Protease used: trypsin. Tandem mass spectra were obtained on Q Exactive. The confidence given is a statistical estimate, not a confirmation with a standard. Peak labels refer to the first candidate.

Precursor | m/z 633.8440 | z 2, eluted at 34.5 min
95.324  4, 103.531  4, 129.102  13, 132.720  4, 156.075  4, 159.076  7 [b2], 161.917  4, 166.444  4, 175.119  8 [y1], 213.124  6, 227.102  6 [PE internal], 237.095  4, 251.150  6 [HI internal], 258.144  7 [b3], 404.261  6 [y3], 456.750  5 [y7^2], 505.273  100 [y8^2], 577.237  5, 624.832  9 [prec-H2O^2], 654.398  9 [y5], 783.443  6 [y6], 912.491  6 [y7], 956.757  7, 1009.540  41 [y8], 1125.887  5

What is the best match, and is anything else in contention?
- TGVPEEHIKTR: 99%

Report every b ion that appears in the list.
b2 and b3.

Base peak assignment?
The ion at m/z 505.273 is y8^2, corresponding to the last 8 residues (PEEHIKTR), charge 2+.

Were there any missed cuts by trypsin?
1 skipped, after K9.